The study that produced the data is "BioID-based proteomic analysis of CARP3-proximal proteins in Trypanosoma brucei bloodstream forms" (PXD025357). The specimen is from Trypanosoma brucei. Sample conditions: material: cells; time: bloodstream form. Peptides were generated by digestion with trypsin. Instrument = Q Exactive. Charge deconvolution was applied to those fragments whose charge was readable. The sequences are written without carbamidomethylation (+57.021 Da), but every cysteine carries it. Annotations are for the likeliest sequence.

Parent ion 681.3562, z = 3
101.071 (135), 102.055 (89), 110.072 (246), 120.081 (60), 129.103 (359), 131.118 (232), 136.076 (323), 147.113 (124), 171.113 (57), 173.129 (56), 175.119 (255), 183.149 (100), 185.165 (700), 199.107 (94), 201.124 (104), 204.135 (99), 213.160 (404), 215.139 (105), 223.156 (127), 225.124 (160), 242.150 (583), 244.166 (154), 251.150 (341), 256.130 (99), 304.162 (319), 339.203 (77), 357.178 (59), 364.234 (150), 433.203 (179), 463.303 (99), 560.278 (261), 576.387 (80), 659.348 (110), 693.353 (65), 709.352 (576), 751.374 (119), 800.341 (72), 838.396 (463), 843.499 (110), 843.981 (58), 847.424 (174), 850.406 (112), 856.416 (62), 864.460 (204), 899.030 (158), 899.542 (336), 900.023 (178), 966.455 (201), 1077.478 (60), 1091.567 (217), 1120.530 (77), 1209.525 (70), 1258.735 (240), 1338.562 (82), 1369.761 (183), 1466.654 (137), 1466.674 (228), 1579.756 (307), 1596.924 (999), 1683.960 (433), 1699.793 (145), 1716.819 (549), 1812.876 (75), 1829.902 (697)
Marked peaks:
175.119 y1
304.162 y2
433.203 y3
709.352 y5
838.396 y6
966.455 y7
1466.674 y11
1579.756 y12
1716.819 y13
1829.902 y14
213.160 b2
463.303 b4
576.387 b5
1077.478 y8-NH3
1699.793 y13-NH3
850.406 y13-NH3^2
1812.876 y14-NH3
185.165 a2
223.156 internal LH-CO
251.150 internal LH
364.234 internal LHL
101.071 imm. Q
102.055 imm. E
110.072 imm. H
136.076 imm. Y
Match: IVLHLKEDQQEYLEER [0.99]
Precursor error: -0.6 ppm; Backbone bonds with an ion: 10 of 15; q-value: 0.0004; Protein: Heat shock protein 83 (HSP83, P12861); Species: Trypanosoma brucei; Residues whose order the peaks leave open: I1-V2, K6-Q9, Y12-L13